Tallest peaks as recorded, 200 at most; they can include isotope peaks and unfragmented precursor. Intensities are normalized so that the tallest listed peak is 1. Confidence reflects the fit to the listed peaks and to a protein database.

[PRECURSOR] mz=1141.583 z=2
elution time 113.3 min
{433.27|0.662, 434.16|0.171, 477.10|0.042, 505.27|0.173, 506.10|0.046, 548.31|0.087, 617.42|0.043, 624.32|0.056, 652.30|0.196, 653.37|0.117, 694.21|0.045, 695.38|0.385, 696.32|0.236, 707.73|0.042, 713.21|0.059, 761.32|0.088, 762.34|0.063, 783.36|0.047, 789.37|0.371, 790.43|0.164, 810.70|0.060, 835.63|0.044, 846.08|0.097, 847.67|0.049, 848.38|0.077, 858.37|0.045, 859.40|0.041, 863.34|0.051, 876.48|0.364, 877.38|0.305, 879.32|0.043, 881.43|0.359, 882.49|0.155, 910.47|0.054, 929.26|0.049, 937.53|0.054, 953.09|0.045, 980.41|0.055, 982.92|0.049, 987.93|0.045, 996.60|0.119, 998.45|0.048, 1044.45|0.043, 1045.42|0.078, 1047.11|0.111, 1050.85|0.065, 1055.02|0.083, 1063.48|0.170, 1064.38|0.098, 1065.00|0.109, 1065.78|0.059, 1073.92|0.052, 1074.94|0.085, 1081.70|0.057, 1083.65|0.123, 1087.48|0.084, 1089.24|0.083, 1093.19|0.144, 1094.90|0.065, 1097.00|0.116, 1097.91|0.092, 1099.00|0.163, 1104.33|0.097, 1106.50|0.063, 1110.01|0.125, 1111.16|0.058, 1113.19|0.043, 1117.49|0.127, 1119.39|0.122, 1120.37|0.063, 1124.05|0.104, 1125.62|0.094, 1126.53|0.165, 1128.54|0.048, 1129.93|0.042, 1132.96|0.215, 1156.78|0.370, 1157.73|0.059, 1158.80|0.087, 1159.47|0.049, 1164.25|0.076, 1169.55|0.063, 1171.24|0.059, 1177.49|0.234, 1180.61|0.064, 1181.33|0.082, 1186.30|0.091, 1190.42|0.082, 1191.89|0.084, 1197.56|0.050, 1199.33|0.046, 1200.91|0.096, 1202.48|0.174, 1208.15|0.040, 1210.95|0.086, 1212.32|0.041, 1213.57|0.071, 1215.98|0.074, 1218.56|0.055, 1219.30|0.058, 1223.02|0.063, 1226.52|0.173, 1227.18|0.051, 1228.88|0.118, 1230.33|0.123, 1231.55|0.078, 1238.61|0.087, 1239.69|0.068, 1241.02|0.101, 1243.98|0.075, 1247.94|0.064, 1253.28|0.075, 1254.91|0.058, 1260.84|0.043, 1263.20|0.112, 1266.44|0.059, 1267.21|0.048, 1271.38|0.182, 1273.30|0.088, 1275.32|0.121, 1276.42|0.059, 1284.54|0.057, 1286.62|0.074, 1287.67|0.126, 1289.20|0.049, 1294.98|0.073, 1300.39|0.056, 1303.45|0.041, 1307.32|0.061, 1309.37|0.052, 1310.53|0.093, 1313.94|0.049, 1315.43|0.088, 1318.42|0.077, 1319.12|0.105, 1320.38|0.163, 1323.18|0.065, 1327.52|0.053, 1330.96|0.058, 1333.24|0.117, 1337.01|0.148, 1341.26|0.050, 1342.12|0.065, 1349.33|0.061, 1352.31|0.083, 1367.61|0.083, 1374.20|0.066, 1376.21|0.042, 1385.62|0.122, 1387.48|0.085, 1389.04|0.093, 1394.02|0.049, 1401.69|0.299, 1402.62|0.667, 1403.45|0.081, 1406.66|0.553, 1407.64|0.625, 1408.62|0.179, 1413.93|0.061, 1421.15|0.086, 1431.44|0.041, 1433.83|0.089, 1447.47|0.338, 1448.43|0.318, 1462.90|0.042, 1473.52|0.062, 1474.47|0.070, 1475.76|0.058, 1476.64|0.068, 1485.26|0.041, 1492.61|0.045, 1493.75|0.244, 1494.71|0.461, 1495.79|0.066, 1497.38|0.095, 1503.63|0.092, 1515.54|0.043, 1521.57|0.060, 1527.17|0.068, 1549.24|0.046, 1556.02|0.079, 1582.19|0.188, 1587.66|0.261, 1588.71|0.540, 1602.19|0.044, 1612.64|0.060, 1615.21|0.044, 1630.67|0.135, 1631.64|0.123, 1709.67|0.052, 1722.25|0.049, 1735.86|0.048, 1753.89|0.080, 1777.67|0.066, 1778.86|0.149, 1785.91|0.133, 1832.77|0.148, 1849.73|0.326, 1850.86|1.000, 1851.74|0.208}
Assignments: y2 at 433.27; y3 at 548.31; y4 at 695.38; y6 at 881.43; y7 at 996.60; y8 at 1125.62; y9 at 1238.61; y11 at 1406.66; y12 at 1493.75; y13 at 1630.67; b3 at 505.27; b4 at 652.30; b5 at 789.37; b6 at 876.48; b8 at 1044.45; b10 at 1286.62; b11 at 1401.69; b13 at 1587.66; b15 at 1849.73; y12-H2O at 1475.76; y12-NH3 at 1476.64; b6-H2O at 858.37; a4 at 624.32; a5 at 761.32; a6 at 848.38; b3 isotope at 506.10; b5 isotope at 790.43; y6 isotope at 882.49; y9 isotope at 1239.69; y13 isotope at 1631.64
Rank 1: [TMT6plex]-FGAFHSPALEDADFDGK[TMT6plex] [99%]
Chemical formula: C99[13C]8H154N22[15N]2O31
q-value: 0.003
Protein match: EH domain-containing protein 2 (EHD2, Q9NZN4)

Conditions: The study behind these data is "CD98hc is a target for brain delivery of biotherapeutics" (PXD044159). The sample analysed here came from Homo sapiens. Proteins were subjected to digestion with trypsin. The spectra come from Orbitrap Fusion, and fragmentation was by CID. Low-resolution MS/MS; allow 0.5 m/z on fragment masses.